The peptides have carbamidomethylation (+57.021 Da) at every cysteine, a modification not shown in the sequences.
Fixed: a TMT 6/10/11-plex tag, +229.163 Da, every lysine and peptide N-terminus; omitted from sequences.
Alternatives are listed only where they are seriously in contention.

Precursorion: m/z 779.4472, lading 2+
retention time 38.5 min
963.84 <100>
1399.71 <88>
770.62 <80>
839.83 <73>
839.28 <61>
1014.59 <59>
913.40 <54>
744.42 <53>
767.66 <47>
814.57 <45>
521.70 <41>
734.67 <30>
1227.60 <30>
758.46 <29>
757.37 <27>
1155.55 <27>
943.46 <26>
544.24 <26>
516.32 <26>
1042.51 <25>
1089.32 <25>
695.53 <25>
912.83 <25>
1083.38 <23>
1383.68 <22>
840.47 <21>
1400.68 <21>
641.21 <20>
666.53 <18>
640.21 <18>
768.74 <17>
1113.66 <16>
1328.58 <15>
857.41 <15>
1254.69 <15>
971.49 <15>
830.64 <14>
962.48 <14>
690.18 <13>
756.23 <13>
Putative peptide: TNVAELNALVER (prob. 99%)
PTMs: only the fixed ones
Molecular formula: C64[13C]4H117N18[15N]O22
Matched intensity: 36%
Bonds covered: 11 of 11
Measured neutral mass: 1556.880 Da
Annotation: 516.32 (a3 or y4); 544.24 (b3); 744.42 (b5); 770.62 (precursor-H2O++); 814.57 (y7); 857.41 (b6); 943.46 (y8); 971.49 (b7); 1014.59 (y9); 1042.51 (b8); 1113.66 (y10); 1155.55 (b9); 1227.60 (y11); 1254.69 (b10); 1383.68 (b11)

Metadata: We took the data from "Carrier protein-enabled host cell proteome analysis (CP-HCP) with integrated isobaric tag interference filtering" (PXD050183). Material from Escherichia coli was analysed. Sample conditions: strain: DH5-alpha; material: cell lysate digest; medium: LB broth. The protein sample was treated with trypsin for digestion. Mass spectrometer Orbitrap Fusion, fragmentation CID. Fragment m/z values are accurate only to about 0.5.